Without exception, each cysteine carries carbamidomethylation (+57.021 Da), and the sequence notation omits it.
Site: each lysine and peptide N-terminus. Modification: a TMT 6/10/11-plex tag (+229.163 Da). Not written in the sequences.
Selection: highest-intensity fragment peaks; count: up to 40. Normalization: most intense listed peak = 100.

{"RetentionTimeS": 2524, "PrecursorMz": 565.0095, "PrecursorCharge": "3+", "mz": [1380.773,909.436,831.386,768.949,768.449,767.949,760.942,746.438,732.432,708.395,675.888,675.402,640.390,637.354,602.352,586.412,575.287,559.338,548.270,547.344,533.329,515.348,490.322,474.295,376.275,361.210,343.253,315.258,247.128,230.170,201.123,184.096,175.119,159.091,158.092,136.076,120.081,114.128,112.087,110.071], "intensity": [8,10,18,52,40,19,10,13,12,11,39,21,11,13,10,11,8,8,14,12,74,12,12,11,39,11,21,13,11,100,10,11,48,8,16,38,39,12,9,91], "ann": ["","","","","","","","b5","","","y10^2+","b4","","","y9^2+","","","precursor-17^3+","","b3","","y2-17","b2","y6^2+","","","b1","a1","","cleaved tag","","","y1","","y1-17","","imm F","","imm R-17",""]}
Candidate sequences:
#1 IFGQANTSLKR, high, 99%
Modifications: only the fixed ones
Chemical formula: C70[13C]8H131N19[15N]2O20
Precursor error: -1.3 ppm
Explained intensity: 41%
Cleavages seen: 6 of 10
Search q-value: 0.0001
Species: Mus musculus
Observed mass: 1692.007 Da
Order not shown by the fragments: N6-K10

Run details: Sample from Mus musculus. Recorded for this sample: strain: C57BL/6N; sex: male and female mixed in TMT set. The protease here was trypsin. Setup: Orbitrap Exploris 240, HCD.